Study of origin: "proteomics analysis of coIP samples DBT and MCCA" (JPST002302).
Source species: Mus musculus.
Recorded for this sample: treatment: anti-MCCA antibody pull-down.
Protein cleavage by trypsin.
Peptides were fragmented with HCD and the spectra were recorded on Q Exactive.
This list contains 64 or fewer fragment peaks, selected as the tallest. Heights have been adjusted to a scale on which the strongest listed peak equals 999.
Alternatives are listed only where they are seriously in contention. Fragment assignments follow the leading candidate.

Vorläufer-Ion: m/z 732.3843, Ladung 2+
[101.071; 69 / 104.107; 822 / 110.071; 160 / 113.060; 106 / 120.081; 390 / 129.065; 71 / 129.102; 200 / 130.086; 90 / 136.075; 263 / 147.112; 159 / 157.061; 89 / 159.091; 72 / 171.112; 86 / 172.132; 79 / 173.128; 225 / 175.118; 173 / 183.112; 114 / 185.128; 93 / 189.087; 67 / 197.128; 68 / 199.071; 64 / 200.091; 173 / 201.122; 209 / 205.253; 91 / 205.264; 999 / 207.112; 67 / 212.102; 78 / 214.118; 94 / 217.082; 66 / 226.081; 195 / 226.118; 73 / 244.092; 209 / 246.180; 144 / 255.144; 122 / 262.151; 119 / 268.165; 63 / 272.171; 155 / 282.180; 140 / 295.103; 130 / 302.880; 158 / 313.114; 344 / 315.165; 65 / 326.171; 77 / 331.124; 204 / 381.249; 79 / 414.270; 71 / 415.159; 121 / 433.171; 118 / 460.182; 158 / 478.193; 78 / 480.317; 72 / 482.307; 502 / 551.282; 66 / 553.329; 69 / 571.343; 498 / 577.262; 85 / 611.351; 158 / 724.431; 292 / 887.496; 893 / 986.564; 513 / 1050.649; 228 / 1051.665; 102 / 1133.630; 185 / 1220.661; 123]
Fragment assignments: 175.118 y1, 272.171 y2, 482.307 y4, 611.351 y5, 724.431 y6, 887.496 y7, 986.564 y8, 1133.630 y9, 1220.661 y10, 244.092 b2, 331.124 b3, 478.193 b4, 577.262 b5, 255.144 y2-NH3, 226.081 b2-H2O, 313.114 b3-H2O, 460.182 b4-H2O, 120.081 Imm-F, 136.075 Imm-Y
Proposed peptide: [+42.0106]-SNSFVYLEPLPR (0.85)
Modified residues: acetylation on the N-terminus; Intensity explained: 43%; Bonds covered: 9 of 11; Source protein: Alpha-2-macroglobulin (A2M, Q7SIH1); Species: Bos taurus; Neutral mass: 1462.754 Da; Order not shown by the fragments: S1-N2, P9-L10